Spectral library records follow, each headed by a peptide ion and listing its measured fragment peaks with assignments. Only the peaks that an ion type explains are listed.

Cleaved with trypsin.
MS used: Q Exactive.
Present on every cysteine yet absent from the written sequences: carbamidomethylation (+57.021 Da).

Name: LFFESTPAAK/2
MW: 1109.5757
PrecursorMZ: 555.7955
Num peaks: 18
84.0447 3 immonium E-H2O
84.0813 6 immonium K-NH3
86.0970 82 immonium L/I
102.0554 7 immonium E
120.0810 100 immonium F
129.1024 16 y1-H2O
130.0860 6 y1-NH3
147.1129 13 y1
218.1514 2 y2
233.1647 25 a2
249.1245 2 internal FE-CO
261.1595 13 b2
277.1179 6 internal FE
386.2404 11 y4
537.2682 8 b4
574.3238 8 y6
703.3660 11 y7
850.4273 14 y8
Reliability: high, 99%

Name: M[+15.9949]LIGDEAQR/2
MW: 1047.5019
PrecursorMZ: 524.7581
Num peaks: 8
175.1197 52 y1
233.1329 82 a2
261.1273 29 b2
374.2143 53 b3
503.2589 27 y4
516.2451 24 parent-NH3++
675.3018 100 b6
788.3976 55 y7
Reliability: high, 99%

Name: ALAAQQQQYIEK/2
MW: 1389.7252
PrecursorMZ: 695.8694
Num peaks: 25
101.0713 23 immonium Q
115.0867 9 internal AA-CO
129.1018 11 y1-H2O
143.0817 9 internal AA
147.1129 28 y1
157.1335 96 a2
185.1284 100 b2
200.1023 13 internal AQ
256.1657 83 b3
257.1239 9 internal QQ
258.1442 13 y2-H2O
271.1400 7 internal AAQ
276.1551 26 y2
327.2034 8 b4
389.2385 9 y3
552.3018 10 y4
680.3588 10 y5
790.4091 8 y6-H2O
808.4194 14 y6
936.4713 28 y7
1047.5027 10 y8-NH3
1064.5320 23 y8
1135.5728 12 y9
1206.6012 23 y10
1207.6110 26 y10 M+1
Reliability: high, 99%